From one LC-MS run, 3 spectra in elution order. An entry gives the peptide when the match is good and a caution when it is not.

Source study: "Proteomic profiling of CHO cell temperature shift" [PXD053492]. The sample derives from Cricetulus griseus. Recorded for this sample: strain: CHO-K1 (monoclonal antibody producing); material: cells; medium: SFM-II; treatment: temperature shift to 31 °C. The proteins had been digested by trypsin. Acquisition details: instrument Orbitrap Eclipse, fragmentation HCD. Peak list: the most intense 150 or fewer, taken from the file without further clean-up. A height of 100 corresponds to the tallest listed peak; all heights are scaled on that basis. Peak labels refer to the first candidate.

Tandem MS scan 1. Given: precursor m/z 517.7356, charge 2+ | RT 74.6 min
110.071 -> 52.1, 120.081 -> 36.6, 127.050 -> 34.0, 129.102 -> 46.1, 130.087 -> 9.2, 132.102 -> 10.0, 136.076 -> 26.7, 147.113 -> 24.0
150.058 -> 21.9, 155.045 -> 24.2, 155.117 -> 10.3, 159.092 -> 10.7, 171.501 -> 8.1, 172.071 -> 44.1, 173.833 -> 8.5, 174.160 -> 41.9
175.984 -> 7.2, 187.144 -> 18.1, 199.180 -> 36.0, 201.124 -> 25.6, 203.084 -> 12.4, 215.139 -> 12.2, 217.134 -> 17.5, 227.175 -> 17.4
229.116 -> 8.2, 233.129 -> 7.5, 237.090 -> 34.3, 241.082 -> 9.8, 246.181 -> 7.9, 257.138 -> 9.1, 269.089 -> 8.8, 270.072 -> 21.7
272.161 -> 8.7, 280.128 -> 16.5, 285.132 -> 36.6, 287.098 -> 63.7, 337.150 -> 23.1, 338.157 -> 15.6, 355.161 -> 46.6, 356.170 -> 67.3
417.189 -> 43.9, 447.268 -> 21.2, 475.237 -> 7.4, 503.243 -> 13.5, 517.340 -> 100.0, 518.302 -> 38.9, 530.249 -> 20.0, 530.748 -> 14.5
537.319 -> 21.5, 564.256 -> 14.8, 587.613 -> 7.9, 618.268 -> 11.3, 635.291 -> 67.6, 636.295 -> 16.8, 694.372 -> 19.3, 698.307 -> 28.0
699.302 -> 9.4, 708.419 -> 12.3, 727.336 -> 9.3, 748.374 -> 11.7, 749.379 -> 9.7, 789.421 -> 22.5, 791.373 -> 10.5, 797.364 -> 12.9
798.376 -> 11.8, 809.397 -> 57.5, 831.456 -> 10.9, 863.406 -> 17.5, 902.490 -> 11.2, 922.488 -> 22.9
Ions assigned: {"280.13": "y2 +FN", "417.19": "y3 +H", "564.26": "y4 +F", "635.29": "y5 +A", "748.37": "y6 +I", "863.41": "y7 +D", "172.07": "b2 +GN", "287.10": "b3 +D", "618.27": "y5-NH3", "155.05": "b2-NH3", "269.09": "b3-H2O", "270.07": "b3-NH3", "356.17": "internal AFH", "503.24": "internal AFHF", "110.07": "H immonium", "120.08": "F immonium", "636.30": "y5 isotope", "749.38": "y6 isotope"}
Proposed peptide: GNDIAFHFN (0.99)
Chemical formula: C47H63N13O14
Monoisotopic mass: 1033.4617 Da
Share of listed intensity explained: 34%

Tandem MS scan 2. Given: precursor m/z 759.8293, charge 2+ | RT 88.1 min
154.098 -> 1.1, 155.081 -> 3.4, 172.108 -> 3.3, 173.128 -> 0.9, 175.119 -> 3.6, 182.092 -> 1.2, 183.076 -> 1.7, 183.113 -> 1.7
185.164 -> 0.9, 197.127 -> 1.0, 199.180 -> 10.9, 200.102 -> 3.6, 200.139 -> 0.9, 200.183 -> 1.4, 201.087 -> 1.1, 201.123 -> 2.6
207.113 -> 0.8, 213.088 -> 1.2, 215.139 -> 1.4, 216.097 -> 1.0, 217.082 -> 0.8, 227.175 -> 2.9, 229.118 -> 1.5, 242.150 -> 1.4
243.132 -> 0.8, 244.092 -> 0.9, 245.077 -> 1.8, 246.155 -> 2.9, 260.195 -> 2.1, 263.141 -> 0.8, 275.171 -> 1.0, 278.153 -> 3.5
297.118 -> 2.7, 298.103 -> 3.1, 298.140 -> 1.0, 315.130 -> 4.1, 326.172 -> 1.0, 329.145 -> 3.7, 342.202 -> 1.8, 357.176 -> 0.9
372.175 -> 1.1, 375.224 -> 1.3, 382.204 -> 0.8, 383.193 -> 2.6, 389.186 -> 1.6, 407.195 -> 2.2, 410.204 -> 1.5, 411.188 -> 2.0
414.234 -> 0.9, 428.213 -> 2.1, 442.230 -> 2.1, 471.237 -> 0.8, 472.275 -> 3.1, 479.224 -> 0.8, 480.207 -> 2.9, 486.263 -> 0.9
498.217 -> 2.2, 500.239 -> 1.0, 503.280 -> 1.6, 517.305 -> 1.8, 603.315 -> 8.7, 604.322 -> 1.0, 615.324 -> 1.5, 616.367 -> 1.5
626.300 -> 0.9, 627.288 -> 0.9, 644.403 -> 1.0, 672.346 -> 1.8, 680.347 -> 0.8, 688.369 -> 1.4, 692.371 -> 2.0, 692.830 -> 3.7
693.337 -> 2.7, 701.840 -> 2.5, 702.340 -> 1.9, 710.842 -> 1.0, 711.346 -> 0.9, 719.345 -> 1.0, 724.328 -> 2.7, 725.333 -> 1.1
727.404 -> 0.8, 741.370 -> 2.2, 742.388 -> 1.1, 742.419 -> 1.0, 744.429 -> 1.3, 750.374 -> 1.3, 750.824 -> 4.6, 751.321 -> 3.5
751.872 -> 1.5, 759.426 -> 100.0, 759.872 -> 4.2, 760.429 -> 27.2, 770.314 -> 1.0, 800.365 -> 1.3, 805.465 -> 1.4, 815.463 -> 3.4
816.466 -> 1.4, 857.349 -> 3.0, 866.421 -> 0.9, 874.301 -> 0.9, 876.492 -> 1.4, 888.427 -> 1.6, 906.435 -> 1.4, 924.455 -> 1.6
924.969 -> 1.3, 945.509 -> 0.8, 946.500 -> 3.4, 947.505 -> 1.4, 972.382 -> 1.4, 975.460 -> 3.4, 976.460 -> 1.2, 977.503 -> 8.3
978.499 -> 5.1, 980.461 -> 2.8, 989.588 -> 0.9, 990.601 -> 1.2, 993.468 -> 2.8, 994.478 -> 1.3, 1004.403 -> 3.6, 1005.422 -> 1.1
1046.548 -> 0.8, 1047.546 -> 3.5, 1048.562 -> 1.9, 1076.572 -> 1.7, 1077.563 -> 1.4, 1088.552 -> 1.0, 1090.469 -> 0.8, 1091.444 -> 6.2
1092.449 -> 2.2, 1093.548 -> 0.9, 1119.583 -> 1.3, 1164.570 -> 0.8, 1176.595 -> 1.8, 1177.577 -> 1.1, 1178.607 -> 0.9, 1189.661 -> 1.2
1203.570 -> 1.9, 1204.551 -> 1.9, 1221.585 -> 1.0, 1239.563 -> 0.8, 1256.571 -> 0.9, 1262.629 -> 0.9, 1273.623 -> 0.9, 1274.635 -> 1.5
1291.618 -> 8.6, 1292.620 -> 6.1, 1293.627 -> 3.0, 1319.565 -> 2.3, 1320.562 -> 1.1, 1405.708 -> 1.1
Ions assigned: {"278.15": "y2 +MK", "407.20": "y3 +E", "603.32": "y5 +PV", "770.31": "y6 +S(+79.97)", "857.35": "y7 +S", "1004.40": "y8 +F", "1091.44": "y9 +S", "1319.57": "y11 +DL", "200.10": "b2 +QA", "315.13": "b3 +D", "428.21": "b4 +L", "389.19": "y3-H2O", "906.44": "y8-H3PO4", "993.47": "y9-H3PO4", "1221.59": "y11-H3PO4", "182.09": "b2-H2O", "183.08": "b2-NH3", "297.12": "b3-H2O", "298.10": "b3-NH3", "410.20": "b4-H2O", "411.19": "b4-NH3", "498.22": "b5-NH3", "172.11": "a2", "710.84": "precursor-H3PO4 2+", "750.82": "precursor-H2O 2+", "326.17": "internal PVE", "604.32": "y5 isotope", "711.35": "precursor-H3PO4 2+ isotope", "751.32": "precursor-H2O 2+ isotope", "994.48": "y9-H3PO4 isotope", "1092.45": "y9 isotope", "1320.56": "y11 isotope"}
Proposed peptide: QADLSFSS(+79.97)PVEMK (0.99)
Chemical formula: C62H100N15O25PS
Monoisotopic mass: 1517.6473 Da
Share of listed intensity explained: 19%

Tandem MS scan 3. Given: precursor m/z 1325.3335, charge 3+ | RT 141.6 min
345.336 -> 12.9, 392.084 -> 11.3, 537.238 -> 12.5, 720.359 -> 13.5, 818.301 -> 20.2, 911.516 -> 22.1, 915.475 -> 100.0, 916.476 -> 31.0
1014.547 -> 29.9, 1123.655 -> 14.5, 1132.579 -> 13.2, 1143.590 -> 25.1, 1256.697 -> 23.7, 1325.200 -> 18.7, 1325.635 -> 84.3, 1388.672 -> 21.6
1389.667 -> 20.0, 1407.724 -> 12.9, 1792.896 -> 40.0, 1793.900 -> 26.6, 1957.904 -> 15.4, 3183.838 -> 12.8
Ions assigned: {"915.48": "y8", "1014.55": "y9 +V", "1143.59": "y10 +E", "1792.90": "y15", "911.52": "b10", "1123.66": "b12 +LV", "916.48": "y8 isotope", "1793.90": "y15 isotope"}
Proposed peptide: TGLAGLEIGVLVNNVGMSYEYPEYFLEVPDLDNTIK via the M+1 peak (0.55); alternatively other (0.45)